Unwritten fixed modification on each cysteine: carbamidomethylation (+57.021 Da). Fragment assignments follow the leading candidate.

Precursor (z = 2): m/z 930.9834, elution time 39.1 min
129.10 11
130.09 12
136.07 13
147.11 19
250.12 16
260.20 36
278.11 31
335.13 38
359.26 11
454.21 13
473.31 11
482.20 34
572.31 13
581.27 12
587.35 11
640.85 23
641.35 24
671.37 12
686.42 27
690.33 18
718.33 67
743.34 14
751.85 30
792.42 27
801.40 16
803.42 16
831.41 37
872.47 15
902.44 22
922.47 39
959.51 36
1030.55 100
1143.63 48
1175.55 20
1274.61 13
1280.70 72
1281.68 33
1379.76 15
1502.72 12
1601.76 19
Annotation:
- 147.11: y1+ +K
- 260.20: y2+ +I
- 359.26: y3+ +V
- 473.31: y4+ +N
- 587.35: y5+ +N
- 686.42: y6+ +V
- 872.47: y8+ +AD
- 959.51: y9+ +S
- 1030.55: y10+ +A
- 1143.63: y11+ +I
- 1280.70: y12+ +H
- 640.85: y12++
- 1379.76: y13+ +V
- 792.42: y15++ +GF
- 278.11: b2+ +NY
- 335.13: b3+ +G
- 482.20: b4+ +F
- 581.27: b5+ +V
- 718.33: b6+ +H
- 831.41: b7+ +I
- 902.44: b8+ +A
- 1175.55: b11+ +SAD
- 1274.61: b12+ +V
- 1502.72: b14+ +NN
- 751.85: b14++
- 1601.76: b15+ +V
- 129.10: y1-H2O+
- 130.09: y1-NH3+
- 743.34: b14-NH3++
- 250.12: a2+
- 454.21: a4+
- 690.33: a6+
- 803.42: a7+
- 922.47: parent-NH3++
- 136.07: imm Y
- 641.35: y12++ isotope
Ranking: {"NYGFVHIASADVNNVIK": "99%"}
Modified residues: none | Theoretical neutral mass: 1859.9530 Da | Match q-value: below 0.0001 | Organism: Nezara viridula | Order not fixed by the main ion series: N1-Y2, A10-D11

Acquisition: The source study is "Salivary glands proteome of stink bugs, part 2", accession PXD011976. Sample: Nezara viridula. Experimental condition: material: salivary glands; sex and stage: mature female; extract: soluble protein extract, trypsin digest. Enzyme: trypsin. Spectrometer: Q Exactive Plus.